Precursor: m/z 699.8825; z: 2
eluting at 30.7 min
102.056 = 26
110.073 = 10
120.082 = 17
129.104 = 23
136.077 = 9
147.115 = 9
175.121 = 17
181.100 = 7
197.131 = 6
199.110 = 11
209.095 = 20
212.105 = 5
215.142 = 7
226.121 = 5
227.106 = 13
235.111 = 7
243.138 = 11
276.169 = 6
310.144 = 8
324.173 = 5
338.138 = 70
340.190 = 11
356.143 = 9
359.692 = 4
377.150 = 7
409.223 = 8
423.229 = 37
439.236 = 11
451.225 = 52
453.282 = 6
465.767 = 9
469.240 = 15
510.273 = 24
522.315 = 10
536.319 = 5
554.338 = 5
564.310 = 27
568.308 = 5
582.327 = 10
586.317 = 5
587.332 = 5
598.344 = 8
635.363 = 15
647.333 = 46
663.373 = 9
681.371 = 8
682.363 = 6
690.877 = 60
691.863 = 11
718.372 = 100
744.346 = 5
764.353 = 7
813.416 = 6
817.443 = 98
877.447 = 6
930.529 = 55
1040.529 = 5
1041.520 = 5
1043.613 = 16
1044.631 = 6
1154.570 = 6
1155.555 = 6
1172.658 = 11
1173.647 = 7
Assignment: EPELLVAHAYTR
ID confidence: high, 99%
Modifications: none | Formula: C63H99N17O19 | Precursor error: +14.4 ppm | Intensity explained: 75% | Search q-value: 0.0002 | Specificity: one end was not made by the enzyme | Order not fixed by the main ion series: none
Peak annotations: a1 102.056 | Imm-H 110.073 | Imm-Y 136.077 | y1 175.121 | a2 199.110 | b2-H2O 209.095 | int EL-CO 215.142 | b2 227.106 | int AY 235.111 | int EL 243.138 | y2 276.169 | b3-H2O 338.138 | int PEL 340.190 | y6²⁺ 359.692 | y7²⁺ 409.223 | y3 439.236 | b4-H2O 451.225 | y8²⁺ 465.767 | b4 469.240 | y4 510.273 | y9²⁺ 522.315 | b5-H2O 564.310 | b5 582.327 | y11²⁺ 635.363 | y5 647.333 | b6-H2O 663.373 | prec-H2O²⁺ 690.877 | y6 718.372 | y7 817.443 | y8 930.529 | y9 1043.613 | y10 1172.658

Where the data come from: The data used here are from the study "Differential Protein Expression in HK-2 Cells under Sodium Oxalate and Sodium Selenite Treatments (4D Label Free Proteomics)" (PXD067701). The sample was obtained from Homo sapiens. Sample details: strain: HK-2; material: cells; treatment: sodium oxalate. The protease here was trypsin. Mass spectrometer: Q Exactive. Fragmentation method: HCD.